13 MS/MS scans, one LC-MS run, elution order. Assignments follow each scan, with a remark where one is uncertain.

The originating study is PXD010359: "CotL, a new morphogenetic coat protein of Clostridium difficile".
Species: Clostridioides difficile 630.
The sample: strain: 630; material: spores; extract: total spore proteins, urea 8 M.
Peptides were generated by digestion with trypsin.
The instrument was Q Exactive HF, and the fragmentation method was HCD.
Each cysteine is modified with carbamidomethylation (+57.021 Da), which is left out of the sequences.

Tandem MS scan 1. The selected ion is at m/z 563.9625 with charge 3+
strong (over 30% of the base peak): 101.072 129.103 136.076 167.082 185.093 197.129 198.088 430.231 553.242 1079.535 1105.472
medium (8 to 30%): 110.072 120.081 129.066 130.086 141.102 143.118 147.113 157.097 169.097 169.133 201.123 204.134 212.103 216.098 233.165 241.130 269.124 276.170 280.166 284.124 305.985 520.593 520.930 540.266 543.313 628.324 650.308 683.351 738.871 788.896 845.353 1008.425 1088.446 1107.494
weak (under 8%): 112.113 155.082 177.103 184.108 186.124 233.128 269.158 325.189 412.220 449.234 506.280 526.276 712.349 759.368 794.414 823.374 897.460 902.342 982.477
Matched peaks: y1 at 147.113; y4 at 430.231; y5 at 543.313; y8 at 794.414; y10 at 982.477; y11 at 1079.535; y11^2+ at 540.266; y14^2+ at 683.351; b2 at 197.129; b3 at 325.189; y1-H2O at 129.103; y1-NH3 at 130.086; y4-H2O at 412.220; y15-NH3^2+ at 738.871; a1 at 112.113; a2 at 169.133; int PGE at 284.124; imm(Q) at 101.072; imm(H) at 110.072
Top hit: [Delta:H(2)C(2)]-IGQGTKPGMGGHLPGEK, medium, 65%

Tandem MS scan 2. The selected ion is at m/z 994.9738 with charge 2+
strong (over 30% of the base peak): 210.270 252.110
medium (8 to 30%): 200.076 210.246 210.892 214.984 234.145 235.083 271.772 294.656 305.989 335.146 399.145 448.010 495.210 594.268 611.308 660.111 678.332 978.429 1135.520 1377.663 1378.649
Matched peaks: y2 at 234.145; y6 at 678.332; y11 at 1135.520; y13 at 1377.663; b2 at 252.110; b3 at 399.145; b2-NH3 at 235.083; b3-CH4SO at 335.146; b5-NH3 at 594.268
Top hit: NHM[Oxidation]LVEIGNNATSVEESK picked at isotope +1, fairly high, 90%

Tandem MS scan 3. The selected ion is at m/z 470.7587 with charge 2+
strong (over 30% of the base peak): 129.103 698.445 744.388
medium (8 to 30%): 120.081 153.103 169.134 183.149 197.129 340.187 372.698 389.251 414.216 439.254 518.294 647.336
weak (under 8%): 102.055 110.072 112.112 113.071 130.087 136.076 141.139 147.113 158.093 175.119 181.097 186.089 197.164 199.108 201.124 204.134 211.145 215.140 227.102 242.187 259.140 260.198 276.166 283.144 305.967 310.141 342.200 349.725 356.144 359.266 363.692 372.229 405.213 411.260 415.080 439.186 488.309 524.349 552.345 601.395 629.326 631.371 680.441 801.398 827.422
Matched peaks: none made
Top hit: no peptide assigned

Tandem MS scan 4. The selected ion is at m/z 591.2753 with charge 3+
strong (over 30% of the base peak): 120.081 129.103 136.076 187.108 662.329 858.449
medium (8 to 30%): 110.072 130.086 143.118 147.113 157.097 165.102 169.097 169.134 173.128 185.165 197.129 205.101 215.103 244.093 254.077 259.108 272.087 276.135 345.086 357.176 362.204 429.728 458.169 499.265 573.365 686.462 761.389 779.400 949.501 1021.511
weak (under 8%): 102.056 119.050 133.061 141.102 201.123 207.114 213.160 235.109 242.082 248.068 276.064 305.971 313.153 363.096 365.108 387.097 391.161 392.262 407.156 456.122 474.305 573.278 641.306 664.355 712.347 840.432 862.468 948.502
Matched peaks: y1 at 147.113; y4 at 362.204; y5 at 499.265; y6 at 662.329; y7 at 761.389; y8 at 858.449; y8^2+ at 429.728; y9 at 1021.511; b2 at 276.135; b3 at 391.161; y1-H2O at 129.103; y1-NH3 at 130.086; y2-NH3 at 201.123; y8-H2O at 840.432; b2-NH3 at 259.108; int PV-CO at 169.134; int PV at 197.129; int QN[Deamidated] at 244.093; int CS at 248.068; int N[Deamidated]C at 276.064; int N[Deamidated]CS-H2O at 345.086; int N[Deamidated]CS at 363.096; int PVYHGS at 641.306; imm(H) at 110.072; imm(F) at 120.081; imm(Y) at 136.076
Top hit: FQN[Deamidated]CSLYPVYHGSAK, high, 98%

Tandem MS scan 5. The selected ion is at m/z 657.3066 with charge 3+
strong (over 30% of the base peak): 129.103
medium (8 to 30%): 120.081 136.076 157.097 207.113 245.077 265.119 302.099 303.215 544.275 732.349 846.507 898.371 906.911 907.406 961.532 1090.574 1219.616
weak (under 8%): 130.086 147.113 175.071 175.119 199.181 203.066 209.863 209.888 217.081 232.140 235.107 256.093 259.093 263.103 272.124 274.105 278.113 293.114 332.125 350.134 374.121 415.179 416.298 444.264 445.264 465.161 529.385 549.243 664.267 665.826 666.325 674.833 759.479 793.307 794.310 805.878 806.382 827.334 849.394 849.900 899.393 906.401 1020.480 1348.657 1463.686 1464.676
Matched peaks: y1 at 147.113; y2 at 303.215; y3 at 416.298; y4 at 529.385; y6 at 759.479; y7 at 846.507; y8 at 961.532; y9 at 1090.574; y10 at 1219.616; y11 at 1348.657; y11^2+ at 674.833; y12 at 1463.686; y12^2+ at 732.349; y13^2+ at 805.878; y14^2+ at 849.394; y15^2+ at 906.911; b2 at 157.097; b3 at 272.124; y1-NH3 at 130.086; y11-H2O^2+ at 665.826; y11-NH3^2+ at 666.325; a2 at 129.103; int DS-CO at 175.071; int DS at 203.066; int SF-CO at 207.113; int DE-CO at 217.081; int SF at 235.107; int DE at 245.077; int EE at 259.093; int FD at 263.103; int DSF-H2O at 332.125; int DSF at 350.134; int DEE at 374.121; int DSFD at 465.161; imm(F) at 120.081; y13^2+ 13C at 806.382; y14^2+ 13C at 849.900; y15^2+ 13C at 907.406
Top hit: GVDSFDEEEDSTEIIRK picked at isotope +1, high, 99%

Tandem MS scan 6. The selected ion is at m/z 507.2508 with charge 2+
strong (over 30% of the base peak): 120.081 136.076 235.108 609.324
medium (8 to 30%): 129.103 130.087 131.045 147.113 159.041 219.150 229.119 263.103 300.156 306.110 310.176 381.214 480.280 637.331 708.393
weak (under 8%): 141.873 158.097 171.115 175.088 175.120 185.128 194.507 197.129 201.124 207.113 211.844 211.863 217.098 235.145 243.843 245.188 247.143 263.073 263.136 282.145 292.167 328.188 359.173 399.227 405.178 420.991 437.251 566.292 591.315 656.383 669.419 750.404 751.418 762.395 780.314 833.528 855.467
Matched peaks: y1 at 147.113; y2 at 310.176; y3 at 381.214; y4 at 480.280; y5 at 609.324; y6 at 708.393; y7 at 855.467; b1 at 159.041; b2 at 306.110; b3 at 405.178; y1-H2O at 129.103; y1-NH3 at 130.087; y2-H2O at 292.167; y5-H2O at 591.315; a1 at 131.045; int VE-CO at 201.124; int AY-CO at 207.113; int FV-CO at 219.150; int VE at 229.119; int AY at 235.108; int FV at 247.143; int EVA-H2O at 282.145; int EVA at 300.156; int VEV at 328.188; int VEVA at 399.227; imm(F) at 120.081; imm(Y) at 136.076
Top hit: [Carbamyl]-DFVEVAYK, fairly high, 90%

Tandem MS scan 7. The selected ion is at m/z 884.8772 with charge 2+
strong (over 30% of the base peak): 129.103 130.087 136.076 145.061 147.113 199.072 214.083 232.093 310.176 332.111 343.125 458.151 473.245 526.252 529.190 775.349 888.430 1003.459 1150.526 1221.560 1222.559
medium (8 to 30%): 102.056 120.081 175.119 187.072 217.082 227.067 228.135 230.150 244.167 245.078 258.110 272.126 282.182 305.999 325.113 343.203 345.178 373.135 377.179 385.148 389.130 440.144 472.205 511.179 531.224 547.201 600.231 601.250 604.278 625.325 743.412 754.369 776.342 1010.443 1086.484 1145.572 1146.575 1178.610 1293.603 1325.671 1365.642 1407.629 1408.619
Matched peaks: y1 at 147.113; y2 at 310.176; y3 at 473.245; y4 at 604.278; y6 at 775.349; y7 at 888.430; y8 at 1003.459; y9 at 1150.526; y10 at 1221.560; y12 at 1407.629; b2 at 145.061; b3 at 232.093; b6 at 547.201; y1-H2O at 129.103; y1-NH3 at 130.087; b3-H2O at 214.083; b4-H2O at 343.125; b5-H2O at 458.151; b6-H2O at 529.190; b7-H2O at 600.231; int DA at 187.072; int SE-H2O at 199.072; int SE at 217.082; int ED-H2O at 227.067; int ED at 245.078; int DAA at 258.110; int SED at 332.111; int GSED at 389.130; imm(E) at 102.056; imm(F) at 120.081; imm(Y) at 136.076; y10 13C at 1222.559
Top hit: SGSEDAAFDLGNMYYK picked at isotope +1, high, 99%

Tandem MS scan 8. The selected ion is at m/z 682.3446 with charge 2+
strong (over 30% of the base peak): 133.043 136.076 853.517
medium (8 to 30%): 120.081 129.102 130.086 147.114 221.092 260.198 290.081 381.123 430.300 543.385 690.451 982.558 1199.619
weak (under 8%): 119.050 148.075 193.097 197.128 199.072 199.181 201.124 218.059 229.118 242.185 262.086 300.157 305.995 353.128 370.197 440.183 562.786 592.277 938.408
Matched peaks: y1 at 147.114; y2 at 260.198; y4 at 430.300; y5 at 543.385; y6 at 690.451; y7 at 853.517; y8 at 982.558; y10 at 1199.619; b2 at 221.092; b3 at 381.123; y1-H2O at 129.102; y1-NH3 at 130.086; y2-H2O at 242.185; y9-H2O^2+ at 562.786; a2 at 193.097; a3 at 353.128; int GC at 218.059; int CE-CO at 262.086; int CE at 290.081; int EYF at 440.183; imm(F) at 120.081; imm(C(cam)) at 133.043; imm(Y) at 136.076
Top hit: YGCEYFLGILK picked at isotope +1, high, 99%

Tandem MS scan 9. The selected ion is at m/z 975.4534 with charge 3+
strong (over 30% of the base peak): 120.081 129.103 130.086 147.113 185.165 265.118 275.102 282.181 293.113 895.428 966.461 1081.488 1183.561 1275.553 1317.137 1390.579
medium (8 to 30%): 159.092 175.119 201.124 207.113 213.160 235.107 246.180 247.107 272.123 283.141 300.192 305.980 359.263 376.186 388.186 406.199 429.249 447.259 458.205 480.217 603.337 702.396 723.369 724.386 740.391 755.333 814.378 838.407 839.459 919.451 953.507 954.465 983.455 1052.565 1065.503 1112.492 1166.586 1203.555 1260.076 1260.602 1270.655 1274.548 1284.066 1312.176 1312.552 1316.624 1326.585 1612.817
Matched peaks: y1 at 147.113; y2 at 246.180; y3 at 359.263; y5 at 603.337; y6 at 702.396; y7 at 839.459; y8 at 953.507; y9 at 1052.565; y11 at 1270.655; y14 at 1612.817; y20^2+ at 1203.555; y21^2+ at 1260.076; y22^2+ at 1316.624; b2 at 293.113; b3 at 406.199; b10 at 1312.552; y1-H2O at 129.103; y1-NH3 at 130.086; y10-NH3 at 1166.586; b2-H2O at 275.102; b3-H2O at 388.186; b21-H2O^2+ at 1274.548; a2 at 265.118; int NHVE at 480.217; y22^2+ 13C at 1317.137
Top hit: EYILEDDRYN[Deamidated]NIDSMVNHVEDLVK, fairly high, 85%; else EYILEDDRYNN[Deamidated]IDSMVNHVEDLVK, very low, 10%

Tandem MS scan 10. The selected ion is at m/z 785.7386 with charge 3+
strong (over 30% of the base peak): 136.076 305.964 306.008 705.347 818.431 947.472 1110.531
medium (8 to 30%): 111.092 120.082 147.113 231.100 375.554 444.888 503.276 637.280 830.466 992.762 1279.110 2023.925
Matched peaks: y1 at 147.113; y5 at 503.276; y7 at 705.347; y8 at 818.431; y10 at 1110.531; b2 at 231.100; b10 at 947.472; imm(Y) at 136.076
Top hit: TETASVVASTIALYELSDLGGEK picked at isotope +1, fairly high, 90%

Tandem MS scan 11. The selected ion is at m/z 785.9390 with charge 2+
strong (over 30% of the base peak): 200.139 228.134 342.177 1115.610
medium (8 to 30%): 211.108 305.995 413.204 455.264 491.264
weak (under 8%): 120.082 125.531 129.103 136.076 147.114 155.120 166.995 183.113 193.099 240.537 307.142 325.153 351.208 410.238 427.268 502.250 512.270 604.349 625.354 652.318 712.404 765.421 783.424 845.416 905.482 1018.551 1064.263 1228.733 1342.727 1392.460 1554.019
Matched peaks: y1 at 147.114; y4 at 491.264; y5 at 604.349; y8 at 905.482; y9 at 1018.551; y10 at 1115.610; y12 at 1342.727; b2 at 228.134; b3 at 342.177; b4 at 455.264; y1-H2O at 129.103; b2-NH3 at 211.108; b3-NH3 at 325.153; a2 at 200.139; a4 at 427.268; int PLSD at 413.204; int PLSDV at 512.270; int PLSDVL at 625.354
Top hit: NLNIPLSDVLSAWK picked at isotope +1, high, 99%

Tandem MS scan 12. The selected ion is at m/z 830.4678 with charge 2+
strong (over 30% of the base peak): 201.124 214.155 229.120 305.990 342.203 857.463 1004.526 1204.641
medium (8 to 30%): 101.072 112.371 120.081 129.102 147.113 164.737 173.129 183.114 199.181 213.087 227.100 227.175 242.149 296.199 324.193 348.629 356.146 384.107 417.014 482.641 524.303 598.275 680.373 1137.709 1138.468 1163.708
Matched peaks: y1 at 147.113; y7 at 857.463; y8 at 1004.526; y10 at 1204.641; b2 at 229.120; b3 at 342.203; y1-H2O at 129.102; b3-H2O at 324.193; b5-H2O at 524.303; a2 at 201.124; int LL-CO at 199.181; int PE at 227.100; int LL at 227.175; int PEE at 356.146; int PEELE at 598.275; imm(F) at 120.081
Top hit: EVLLSIFPEELELK picked at isotope +1, fairly high, 90%

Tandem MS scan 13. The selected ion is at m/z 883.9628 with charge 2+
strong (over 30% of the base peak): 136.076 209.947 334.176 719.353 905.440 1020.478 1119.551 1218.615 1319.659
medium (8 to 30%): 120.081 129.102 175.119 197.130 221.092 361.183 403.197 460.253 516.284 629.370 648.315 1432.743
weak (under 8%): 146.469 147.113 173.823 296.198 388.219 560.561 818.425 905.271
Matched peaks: y1 at 175.119; y3 at 361.183; y4 at 460.253; y6 at 648.315; y7 at 719.353; y8 at 818.425; y9 at 905.440; y10 at 1020.478; y11 at 1119.551; y12 at 1218.615; y13 at 1319.659; y14 at 1432.743; b2 at 221.092; b3 at 334.176; b6-H2O at 629.370; imm(Y) at 136.076
Top hit: YGILTVVDSVAGMVGER picked at isotope +1, high, 99%